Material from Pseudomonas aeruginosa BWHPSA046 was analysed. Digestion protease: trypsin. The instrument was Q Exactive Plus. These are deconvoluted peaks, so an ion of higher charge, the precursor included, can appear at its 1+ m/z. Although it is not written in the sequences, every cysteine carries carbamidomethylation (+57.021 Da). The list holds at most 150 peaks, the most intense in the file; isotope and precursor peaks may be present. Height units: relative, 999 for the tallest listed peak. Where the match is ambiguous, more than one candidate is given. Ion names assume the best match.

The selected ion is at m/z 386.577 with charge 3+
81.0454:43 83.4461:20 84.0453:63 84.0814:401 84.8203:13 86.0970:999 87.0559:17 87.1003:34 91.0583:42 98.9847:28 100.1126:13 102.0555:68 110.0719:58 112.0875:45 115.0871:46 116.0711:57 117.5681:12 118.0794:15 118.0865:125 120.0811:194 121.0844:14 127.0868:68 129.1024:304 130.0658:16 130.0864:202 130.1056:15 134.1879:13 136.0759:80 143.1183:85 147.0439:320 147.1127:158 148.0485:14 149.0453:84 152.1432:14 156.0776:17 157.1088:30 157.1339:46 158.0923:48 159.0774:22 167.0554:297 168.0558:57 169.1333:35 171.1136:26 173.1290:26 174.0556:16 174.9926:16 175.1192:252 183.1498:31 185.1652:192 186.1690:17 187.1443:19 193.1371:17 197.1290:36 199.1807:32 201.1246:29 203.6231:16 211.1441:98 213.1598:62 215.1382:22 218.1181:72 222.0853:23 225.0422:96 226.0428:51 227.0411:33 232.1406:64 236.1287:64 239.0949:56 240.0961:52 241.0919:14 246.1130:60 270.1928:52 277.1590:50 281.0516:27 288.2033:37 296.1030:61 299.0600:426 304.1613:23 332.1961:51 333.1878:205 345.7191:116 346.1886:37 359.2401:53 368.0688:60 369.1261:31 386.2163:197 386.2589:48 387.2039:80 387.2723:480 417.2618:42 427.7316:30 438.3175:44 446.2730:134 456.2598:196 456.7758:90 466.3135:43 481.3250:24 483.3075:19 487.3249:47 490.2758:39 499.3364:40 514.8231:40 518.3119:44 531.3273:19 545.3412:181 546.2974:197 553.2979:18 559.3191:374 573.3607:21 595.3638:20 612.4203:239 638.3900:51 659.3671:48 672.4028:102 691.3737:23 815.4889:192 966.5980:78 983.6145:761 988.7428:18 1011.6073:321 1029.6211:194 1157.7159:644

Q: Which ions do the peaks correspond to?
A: 84.05 immonium E-18 | 84.08 immonium K-17 | 86.10 immonium L/I | 87.10 immonium L/I+i | 102.06 immonium E | 112.09 immonium R-17 | 120.08 immonium F | 121.08 immonium F+i | 127.09 b2-17^2 | 129.10 y1-18 | 130.09 y1-17 | 130.11 y1-18+i | 147.11 y1 | 270.19 b2 | 417.26 b3 | 456.78 b7^2 | 466.31 internal IRPV | 481.33 y4-18 | 499.34 y4 | 612.42 y5 | 815.49 b6 | 983.61 y8-18 | 1011.61 b8 | 1157.72 p

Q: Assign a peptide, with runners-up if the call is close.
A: RIFEIRPVK, 0.99

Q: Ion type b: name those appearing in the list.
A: b2, b3, b6, b7 and b8.